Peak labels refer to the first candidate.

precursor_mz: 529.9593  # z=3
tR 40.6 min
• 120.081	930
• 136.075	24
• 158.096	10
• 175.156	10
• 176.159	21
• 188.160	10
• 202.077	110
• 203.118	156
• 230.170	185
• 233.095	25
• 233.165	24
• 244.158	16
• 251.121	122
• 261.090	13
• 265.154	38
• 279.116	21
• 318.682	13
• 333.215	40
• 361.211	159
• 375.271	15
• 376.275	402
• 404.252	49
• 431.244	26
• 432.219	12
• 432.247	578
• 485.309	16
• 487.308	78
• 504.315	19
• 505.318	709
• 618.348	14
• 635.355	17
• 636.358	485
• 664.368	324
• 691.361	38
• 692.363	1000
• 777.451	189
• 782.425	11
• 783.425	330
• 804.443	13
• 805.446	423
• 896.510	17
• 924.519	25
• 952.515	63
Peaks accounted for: 376.275 is y(1), 505.318 is y(2), 636.358 is y(3), 318.682 is y(3)(2+), 783.425 is y(4), 896.510 is y(5), 361.211 is b(1), 432.247 is b(2), 692.363 is b(4), 805.446 is b(5), 952.515 is b(6), 487.308 is y(2)-H2O, 244.158 is y(2)-H2O(2+), 618.348 is y(3)-H2O, 333.215 is a(1), 404.252 is a(2), 664.368 is a(4), 777.451 is a(5), 924.519 is a(6), 233.095 is int(ME-CO), 251.121 is int(FM-CO), 261.090 is int(ME), 279.116 is int(FM), 120.081 is Imm-F, 136.075 is Imm-Y, 230.170 is cleaved tag
Proposed peptide: (tmt)-MAPYIFMEK(tmt) 99%
Modified residues: a TMT 6/10/11-plex tag on the N-terminus and a TMT 6/10/11-plex tag on K9
Elemental formula: C69[13C]8H120N12[15N]2O17S2
Calculated monoisotopic mass: 1586.8606 Da
Matched intensity: 92%
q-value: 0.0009
Stretches of unproven order: P3-Y4

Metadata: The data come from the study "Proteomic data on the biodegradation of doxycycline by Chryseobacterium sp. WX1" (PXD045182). The sample comes from Chryseobacterium sp. P567. Conditions of this sample: strain: WX1; material: cells; time: 24 h; medium: doxycycline degradation medium. Cleavage enzyme: trypsin. Instrument: Orbitrap Exploris 480, HCD.